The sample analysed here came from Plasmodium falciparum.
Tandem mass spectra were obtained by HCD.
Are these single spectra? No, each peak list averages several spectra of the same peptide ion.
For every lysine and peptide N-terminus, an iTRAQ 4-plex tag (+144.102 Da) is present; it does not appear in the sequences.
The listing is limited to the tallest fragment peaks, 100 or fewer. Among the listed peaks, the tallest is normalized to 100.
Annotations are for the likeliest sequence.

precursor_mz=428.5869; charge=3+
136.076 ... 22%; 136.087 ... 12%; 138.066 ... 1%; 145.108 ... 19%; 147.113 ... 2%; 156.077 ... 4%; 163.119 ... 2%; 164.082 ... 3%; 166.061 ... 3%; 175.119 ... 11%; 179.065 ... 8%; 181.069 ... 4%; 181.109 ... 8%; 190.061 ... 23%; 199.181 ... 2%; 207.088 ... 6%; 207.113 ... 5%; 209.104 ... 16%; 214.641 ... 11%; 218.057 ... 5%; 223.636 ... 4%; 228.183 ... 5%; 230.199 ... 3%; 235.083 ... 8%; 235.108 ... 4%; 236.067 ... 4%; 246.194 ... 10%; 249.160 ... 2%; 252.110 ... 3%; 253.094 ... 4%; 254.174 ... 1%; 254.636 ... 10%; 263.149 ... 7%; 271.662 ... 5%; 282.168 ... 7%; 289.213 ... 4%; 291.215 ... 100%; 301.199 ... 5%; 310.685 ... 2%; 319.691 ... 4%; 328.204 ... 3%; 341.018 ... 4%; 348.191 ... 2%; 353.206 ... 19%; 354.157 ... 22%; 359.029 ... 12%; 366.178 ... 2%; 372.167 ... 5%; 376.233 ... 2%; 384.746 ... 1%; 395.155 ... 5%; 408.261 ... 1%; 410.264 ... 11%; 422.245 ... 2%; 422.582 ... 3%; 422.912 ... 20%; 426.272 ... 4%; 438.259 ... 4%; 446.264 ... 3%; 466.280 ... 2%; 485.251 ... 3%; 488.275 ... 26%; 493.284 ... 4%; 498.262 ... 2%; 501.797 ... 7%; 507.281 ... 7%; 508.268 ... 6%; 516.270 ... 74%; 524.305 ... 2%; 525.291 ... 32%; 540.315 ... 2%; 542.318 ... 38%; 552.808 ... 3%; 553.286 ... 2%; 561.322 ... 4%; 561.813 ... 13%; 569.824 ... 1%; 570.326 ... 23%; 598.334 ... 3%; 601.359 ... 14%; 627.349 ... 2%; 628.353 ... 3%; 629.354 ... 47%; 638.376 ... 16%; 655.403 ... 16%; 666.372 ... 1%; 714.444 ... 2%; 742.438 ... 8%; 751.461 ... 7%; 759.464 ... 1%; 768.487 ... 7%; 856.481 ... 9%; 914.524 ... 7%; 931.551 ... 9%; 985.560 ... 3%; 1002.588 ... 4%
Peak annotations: immonium Y (136.076), intact tag (145.108), internal-AY-CO (207.113), y2(2+) (214.641), internal-AY (235.108), internal-NH (252.110), a1 (254.174), y3-NH3(2+) (263.149), y3(2+) (271.662), b1 (282.168), y1 (291.215), y4-NH3(2+) (319.691), y4(2+) (328.204), internal-AYL (348.191), b2 (353.206), y5-NH3(2+) (376.233), y5(2+) (384.746), y2-H2O (410.264), p-H2O(3+) (422.582), p-NH3(3+) (422.912), y6(2+) (466.280), a3 (488.275), y7-NH3(2+) (493.284), b3-H2O (498.262), y7(2+) (501.797), b3 (516.270), y3-H2O (524.305), y3-NH3 (525.291), y3 (542.318), a4 (601.359), b4 (629.354), y4-NH3 (638.376), y4 (655.403), a5 (714.444), b5 (742.438), y5-NH3 (751.461), y5 (768.487), b6 (856.481), y6-NH3 (914.524), y6 (931.551), y7-NH3 (985.560), y7 (1002.588)
Candidate peptides:
#1 HAYLLNHK: 99%
Modifications: only the fixed ones; Calculated monoisotopic mass: 1282.7390 Da